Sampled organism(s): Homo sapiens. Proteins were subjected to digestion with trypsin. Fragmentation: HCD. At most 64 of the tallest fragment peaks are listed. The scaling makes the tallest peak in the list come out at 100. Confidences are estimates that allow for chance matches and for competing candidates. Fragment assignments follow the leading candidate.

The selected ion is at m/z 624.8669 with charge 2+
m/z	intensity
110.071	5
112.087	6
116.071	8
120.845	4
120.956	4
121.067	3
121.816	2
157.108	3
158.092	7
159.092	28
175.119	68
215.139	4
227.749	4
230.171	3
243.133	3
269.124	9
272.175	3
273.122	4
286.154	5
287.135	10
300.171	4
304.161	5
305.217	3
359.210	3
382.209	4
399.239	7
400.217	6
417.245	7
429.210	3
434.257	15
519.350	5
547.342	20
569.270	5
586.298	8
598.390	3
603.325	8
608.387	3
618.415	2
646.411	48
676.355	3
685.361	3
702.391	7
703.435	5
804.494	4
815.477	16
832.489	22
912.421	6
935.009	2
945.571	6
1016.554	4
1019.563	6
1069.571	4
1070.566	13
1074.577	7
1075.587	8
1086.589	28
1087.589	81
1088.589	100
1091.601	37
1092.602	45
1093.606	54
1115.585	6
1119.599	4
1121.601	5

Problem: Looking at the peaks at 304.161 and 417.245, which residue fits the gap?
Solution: The distance between the peaks is 113.084, which fits the residue mass of leucine or isoleucine (L/I), 113.084.

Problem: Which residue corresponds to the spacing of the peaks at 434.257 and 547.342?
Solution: The distance between the peaks is 113.085, which fits the residue mass of leucine or isoleucine (L/I), 113.084.

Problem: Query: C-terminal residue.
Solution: Arginine (R)

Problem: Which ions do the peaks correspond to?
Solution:
y1 +R 175.119
y2 +E 304.161
y3 +L 417.245
y4 +W 603.325
y5 +V 702.391
y6 +I 815.477
b1 +(+304.21)-E 434.257
b2 +I 547.342
b3 +V 646.411
b4 +W 832.489
b5 +L 945.571
y1-H2O 157.108
y1-NH3 158.092
y2-H2O 286.154
y2-NH3 287.135
y3-H2O 399.239
y3-NH3 400.217
y4-NH3 586.298
y5-NH3 685.361
a2 519.350
a3 618.415
a4 804.494
int(WLE) 429.210
immonium R-NH3 112.087
immonium W 159.092
tag ion 305.217

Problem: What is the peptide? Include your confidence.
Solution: (+304.21)-EIVWLER
Estimated probability: 99%
Alternatives: n/a

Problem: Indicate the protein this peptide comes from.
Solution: Ensconsin (MAP7, Q14244), residues 85 to 91.

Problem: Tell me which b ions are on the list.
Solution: b1, b2, b3, b4 and b5.